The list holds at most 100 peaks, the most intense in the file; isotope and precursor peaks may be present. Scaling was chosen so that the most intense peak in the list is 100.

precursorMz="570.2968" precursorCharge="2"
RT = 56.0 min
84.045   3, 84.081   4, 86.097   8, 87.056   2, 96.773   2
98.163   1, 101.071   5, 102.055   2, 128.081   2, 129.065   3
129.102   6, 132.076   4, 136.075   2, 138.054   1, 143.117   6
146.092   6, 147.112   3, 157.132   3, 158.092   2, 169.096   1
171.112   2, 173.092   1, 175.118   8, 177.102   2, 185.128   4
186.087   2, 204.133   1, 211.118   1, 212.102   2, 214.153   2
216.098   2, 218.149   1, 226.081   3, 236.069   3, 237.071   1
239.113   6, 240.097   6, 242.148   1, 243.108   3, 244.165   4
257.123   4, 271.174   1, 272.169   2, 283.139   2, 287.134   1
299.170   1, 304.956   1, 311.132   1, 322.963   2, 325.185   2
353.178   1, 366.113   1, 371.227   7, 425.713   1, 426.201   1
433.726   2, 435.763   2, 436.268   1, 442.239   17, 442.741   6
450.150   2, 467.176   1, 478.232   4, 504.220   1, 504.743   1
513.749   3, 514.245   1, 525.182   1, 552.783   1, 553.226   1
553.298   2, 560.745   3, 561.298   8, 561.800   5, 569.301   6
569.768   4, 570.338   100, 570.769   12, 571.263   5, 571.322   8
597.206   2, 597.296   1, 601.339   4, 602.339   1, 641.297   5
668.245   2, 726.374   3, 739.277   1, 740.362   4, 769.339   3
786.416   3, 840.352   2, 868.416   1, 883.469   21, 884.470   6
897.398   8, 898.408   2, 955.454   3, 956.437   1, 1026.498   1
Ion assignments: 175.118 = y1 +R, 641.297 = y5, 740.362 = y6 +V, 868.416 = y7 +Q, 955.454 = y8 +S, 478.232 = y8++, 1026.498 = y9 +A, 513.749 = y9++, 185.128 = b2 +IA, 158.092 = y1-NH3, 425.713 = y7-H2O++, 426.201 = y7-NH3++, 504.743 = y9-H2O++, 157.132 = a2, 244.165 = a3, 287.134 = int ASQ, 84.045 = imm E-H2O, 86.097 = imm L/I, 101.071 = imm Q, 102.055 = imm E
Assignment: IASQVEEHAR
ID confidence: high
Molecular formula: C47H78N16O17; Mass error: +5.2 ppm; Intensity explained: 15%; Bonds covered: 6 of 9; Neutral mass: 1138.579 Da; Order not fixed by the main ion series: E6-A9

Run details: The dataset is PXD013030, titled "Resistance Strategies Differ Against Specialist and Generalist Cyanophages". Sample conditions: organism: Synechococcus; treatment: cyanophage infection. Protease for the digest: trypsin. Instrument used: Q Exactive. Fragmentation used: HCD.